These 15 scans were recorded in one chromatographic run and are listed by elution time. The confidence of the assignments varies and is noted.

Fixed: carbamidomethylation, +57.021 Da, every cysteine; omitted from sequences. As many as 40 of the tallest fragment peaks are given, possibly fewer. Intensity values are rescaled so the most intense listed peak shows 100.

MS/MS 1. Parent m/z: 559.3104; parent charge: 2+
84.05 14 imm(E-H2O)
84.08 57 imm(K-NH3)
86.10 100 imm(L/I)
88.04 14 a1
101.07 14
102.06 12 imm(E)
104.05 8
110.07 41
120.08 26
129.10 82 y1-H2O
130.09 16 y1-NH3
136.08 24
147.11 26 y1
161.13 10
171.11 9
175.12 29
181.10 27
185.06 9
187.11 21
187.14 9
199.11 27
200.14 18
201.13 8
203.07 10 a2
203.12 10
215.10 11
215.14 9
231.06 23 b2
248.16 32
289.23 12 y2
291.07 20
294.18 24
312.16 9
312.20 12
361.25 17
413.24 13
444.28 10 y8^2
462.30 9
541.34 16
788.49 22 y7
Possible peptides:
  DDVGETLVK(me)K (0.35)

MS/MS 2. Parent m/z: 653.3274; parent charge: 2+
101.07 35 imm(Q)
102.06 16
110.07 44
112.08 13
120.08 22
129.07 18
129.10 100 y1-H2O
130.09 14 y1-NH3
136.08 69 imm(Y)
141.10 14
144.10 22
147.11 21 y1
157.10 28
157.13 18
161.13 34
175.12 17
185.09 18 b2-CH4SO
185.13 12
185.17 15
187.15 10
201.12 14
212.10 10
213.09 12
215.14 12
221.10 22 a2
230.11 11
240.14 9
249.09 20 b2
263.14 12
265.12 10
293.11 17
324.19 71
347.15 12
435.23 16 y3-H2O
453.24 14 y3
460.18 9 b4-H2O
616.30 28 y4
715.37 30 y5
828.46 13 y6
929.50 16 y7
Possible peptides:
  M(ox)TQTIVYE(me)YK (0.40)

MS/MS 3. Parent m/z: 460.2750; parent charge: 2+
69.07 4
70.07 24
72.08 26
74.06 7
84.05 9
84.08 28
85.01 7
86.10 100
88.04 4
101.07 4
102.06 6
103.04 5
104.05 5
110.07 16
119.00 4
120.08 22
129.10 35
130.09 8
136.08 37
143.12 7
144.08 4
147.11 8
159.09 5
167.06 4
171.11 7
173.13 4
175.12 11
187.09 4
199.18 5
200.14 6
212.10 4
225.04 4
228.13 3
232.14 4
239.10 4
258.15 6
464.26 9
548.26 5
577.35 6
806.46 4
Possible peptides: no confident match

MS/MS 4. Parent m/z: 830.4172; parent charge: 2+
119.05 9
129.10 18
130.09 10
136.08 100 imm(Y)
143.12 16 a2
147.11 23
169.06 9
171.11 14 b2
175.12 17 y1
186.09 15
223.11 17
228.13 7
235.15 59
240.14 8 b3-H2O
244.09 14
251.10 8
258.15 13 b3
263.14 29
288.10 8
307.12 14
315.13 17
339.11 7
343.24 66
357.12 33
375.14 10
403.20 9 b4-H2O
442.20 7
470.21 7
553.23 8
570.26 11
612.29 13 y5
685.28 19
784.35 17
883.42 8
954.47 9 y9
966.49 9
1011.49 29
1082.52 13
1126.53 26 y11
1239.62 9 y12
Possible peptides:
  GISYLN(deam)GSGVVHNADR (0.85)

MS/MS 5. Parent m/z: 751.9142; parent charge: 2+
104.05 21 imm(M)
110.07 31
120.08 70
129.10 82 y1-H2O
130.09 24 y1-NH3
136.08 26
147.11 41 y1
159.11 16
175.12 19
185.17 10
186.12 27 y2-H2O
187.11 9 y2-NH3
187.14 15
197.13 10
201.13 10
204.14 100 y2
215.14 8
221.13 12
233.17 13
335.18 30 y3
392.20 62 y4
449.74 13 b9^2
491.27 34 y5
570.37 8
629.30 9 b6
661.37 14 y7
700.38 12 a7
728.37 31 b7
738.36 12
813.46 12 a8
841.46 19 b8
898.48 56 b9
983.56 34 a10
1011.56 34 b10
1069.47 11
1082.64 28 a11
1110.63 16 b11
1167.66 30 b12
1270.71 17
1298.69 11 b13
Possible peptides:
  RAGTENVIGIVGMGK isolated at M+1 (0.99)

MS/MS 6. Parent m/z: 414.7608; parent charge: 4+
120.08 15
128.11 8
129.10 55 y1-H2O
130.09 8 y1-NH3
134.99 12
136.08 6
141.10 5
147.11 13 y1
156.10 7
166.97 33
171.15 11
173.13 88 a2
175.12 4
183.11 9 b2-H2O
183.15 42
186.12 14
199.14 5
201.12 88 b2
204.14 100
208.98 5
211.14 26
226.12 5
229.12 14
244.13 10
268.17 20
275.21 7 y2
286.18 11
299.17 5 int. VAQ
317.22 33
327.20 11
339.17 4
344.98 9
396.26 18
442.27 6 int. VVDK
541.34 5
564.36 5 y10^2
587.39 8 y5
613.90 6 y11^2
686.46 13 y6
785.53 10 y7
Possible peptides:
  SIDIVVDKVVAQLKK isolated at M+1 (0.99)
Organism: Kuenenia stuttgartiensis

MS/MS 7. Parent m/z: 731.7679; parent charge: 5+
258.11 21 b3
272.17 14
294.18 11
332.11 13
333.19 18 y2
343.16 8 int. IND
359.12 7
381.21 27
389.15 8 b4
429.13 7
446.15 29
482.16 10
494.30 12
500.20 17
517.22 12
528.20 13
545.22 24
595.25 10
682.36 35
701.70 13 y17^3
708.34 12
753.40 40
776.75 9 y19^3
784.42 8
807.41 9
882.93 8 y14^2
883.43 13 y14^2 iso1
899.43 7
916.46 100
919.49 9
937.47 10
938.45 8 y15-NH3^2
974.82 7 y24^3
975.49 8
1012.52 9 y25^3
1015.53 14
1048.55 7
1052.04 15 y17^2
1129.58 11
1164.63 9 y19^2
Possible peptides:
  AGEMMVLINDHDPKPLKYQLEAERPGQMEWK isolated at M+1 (0.85)
  AGEMMVLIN(deam)DHDPKPLKYQLEAERPGQMEWK (0.05)
The extra dalton could be deamidation or an isotope peak.
Organism: Kuenenia stuttgartiensis

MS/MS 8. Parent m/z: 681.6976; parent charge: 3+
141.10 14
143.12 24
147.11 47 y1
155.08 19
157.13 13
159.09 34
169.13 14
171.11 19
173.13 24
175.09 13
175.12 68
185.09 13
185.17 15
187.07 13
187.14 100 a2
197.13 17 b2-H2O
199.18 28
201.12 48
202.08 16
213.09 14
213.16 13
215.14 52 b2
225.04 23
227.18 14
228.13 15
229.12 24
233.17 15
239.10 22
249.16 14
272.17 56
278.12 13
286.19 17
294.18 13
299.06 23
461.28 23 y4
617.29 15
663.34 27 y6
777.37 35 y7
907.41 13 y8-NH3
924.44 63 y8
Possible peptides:
  TIDKIVYNAVFNSDSNLK isolated at M+2 (0.90)
Organism: Kuenenia stuttgartiensis

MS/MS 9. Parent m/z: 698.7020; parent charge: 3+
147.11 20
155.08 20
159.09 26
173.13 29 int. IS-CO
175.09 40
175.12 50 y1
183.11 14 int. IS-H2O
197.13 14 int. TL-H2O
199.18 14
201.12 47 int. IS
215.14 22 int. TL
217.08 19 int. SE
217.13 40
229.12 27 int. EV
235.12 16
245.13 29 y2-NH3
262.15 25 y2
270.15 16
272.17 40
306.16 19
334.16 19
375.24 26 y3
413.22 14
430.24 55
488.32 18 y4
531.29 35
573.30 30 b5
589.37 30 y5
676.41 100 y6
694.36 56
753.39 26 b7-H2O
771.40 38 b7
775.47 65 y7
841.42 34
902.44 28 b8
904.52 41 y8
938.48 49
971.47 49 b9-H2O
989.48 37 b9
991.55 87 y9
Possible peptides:
  ERISSPTMSLSEVSTLISR isolated at M+1 (0.99)
Organism: Kuenenia stuttgartiensis

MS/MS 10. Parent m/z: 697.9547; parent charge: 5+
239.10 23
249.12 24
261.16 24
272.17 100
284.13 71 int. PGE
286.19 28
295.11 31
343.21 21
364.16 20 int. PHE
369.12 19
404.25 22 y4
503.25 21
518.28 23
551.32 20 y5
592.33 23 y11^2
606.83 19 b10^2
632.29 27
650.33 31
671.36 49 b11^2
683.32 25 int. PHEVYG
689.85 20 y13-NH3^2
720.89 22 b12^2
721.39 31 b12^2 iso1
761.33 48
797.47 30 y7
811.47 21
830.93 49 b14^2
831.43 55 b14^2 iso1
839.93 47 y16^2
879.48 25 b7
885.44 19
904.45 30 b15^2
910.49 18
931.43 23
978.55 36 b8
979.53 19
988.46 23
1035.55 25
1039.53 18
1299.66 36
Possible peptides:
  VEIITHWVPHEVYGM(ox)PGEPDNSGKVFFSGLK (0.90)

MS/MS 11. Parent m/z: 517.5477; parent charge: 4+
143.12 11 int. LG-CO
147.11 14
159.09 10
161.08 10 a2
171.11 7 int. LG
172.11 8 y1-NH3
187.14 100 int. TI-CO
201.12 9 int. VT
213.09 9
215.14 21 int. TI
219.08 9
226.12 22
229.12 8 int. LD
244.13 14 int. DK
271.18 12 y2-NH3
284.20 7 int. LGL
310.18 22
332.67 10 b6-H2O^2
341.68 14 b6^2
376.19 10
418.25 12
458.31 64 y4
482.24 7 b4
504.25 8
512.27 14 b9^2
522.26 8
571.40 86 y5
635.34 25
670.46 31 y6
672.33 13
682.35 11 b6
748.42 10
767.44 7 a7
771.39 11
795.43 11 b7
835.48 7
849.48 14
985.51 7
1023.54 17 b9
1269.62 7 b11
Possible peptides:
  GMHRVTILDMDKVLGLVR(me) (0.40)

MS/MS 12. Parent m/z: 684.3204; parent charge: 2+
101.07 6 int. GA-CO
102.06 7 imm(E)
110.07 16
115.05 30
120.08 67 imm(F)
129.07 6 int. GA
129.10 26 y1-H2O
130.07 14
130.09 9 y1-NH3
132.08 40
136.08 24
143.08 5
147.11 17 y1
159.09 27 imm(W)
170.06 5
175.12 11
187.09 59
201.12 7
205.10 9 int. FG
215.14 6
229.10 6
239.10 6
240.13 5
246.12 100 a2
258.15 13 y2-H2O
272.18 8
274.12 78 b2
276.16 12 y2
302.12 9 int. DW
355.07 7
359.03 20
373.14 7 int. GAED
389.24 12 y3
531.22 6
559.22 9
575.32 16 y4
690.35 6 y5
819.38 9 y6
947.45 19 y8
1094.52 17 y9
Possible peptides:
  SWFGAEDWIEK (0.99)
Organism: Kuenenia stuttgartiensis

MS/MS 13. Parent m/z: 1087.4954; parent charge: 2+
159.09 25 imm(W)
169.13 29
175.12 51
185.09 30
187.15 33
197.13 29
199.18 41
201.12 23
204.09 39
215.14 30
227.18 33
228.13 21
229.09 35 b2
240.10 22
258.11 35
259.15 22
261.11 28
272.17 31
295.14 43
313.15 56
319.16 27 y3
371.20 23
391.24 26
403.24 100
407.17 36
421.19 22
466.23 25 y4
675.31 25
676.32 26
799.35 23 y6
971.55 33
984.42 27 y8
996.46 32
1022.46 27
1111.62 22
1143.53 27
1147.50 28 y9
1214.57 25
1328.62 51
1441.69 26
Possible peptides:
  NNPSQIELEYANM(ox)WFGDK isolated at M+2 (0.60)
  NNPSQIELEYANMW(ox)FGDK isolated at M+2 (0.20)
Too few site-determining ions to place the modification firmly.

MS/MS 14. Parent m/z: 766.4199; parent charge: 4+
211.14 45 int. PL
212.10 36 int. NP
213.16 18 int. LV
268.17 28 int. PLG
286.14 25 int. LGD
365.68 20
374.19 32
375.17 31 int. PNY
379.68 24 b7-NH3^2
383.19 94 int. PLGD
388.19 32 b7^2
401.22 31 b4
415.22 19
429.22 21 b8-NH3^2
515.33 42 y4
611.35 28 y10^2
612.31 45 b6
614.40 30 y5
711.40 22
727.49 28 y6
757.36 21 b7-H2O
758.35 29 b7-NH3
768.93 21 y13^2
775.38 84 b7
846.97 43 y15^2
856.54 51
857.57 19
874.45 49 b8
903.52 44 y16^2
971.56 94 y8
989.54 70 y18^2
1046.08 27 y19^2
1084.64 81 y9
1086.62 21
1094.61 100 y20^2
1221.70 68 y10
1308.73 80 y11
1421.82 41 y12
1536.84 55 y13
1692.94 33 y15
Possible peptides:
  GTKNPNYVPLGDLGVDLSHLDELVQIVR isolated at M+1 (0.99)

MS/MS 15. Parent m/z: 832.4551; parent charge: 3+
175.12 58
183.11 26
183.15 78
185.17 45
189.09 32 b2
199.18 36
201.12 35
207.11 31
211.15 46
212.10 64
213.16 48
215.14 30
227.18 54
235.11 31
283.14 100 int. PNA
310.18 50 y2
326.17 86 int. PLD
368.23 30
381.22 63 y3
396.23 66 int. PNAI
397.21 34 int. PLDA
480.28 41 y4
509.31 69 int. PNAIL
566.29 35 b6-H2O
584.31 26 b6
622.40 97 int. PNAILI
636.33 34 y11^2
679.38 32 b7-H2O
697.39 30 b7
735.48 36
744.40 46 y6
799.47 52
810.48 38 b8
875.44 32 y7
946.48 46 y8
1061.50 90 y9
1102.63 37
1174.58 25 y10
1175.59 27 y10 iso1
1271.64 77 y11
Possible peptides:
  TSPNAILIIVSNPLDAMTYVAYK isolated at M+1 (0.98)

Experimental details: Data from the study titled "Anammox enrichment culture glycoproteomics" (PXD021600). The study's record names Candidatus Kuenenia stuttgartensis and Candidatus Brocadia sapporoensis. Conditions of this sample: material: enrichment culture biomass. The enzyme used for digestion was trypsin. Instrument and fragmentation method: Q Exactive, HCD.